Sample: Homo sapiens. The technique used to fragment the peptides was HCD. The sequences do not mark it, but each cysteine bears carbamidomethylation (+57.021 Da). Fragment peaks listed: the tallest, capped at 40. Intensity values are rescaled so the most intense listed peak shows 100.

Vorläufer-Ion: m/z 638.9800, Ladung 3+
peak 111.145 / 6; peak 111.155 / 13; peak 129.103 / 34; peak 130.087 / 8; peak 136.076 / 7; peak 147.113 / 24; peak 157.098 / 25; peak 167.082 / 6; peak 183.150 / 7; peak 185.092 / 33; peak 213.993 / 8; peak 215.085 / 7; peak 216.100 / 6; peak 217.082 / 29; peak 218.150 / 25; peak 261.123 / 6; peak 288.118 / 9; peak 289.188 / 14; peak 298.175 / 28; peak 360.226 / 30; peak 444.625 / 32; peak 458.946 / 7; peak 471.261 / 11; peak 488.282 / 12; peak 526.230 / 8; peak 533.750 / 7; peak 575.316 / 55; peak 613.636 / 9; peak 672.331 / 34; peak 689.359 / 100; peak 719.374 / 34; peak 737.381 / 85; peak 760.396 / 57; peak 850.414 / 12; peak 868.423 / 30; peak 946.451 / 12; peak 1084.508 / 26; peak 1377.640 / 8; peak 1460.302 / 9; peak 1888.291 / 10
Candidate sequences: {"SPLPSPSAMTDAANSQAAAK": 0.99}
Modified residues: none
Chemical formula: C79H131N23O30S
Theoretical neutral mass: 1913.9153 Da
Precursor error: +1.5 ppm
Matched intensity: 84%
From protein: Transcriptional repressor p66-beta (GATAD2B, Q8WXI9)
Residues: 334-353
Order taken from the database: S1-P2, P4-A8
Explained peaks: y1-H2O at 129.103, y1-NH3 at 130.087, y1 at 147.113, a2 at 157.098, b2-H2O at 167.082, b2 at 185.092, internal-SQ at 216.100, internal-TD at 217.082, y2 at 218.150, internal-TDA at 288.118, y3 at 289.188, b3 at 298.175, y4 at 360.226, y5-NH3 at 471.261, y5 at 488.282, y6 at 575.316, y7-NH3 at 672.331, y7 at 689.359, b8-H2O at 719.374, b8 at 737.381, y8 at 760.396, b9-H2O at 850.414, b9 at 868.423, y10 at 946.451, b11 at 1084.508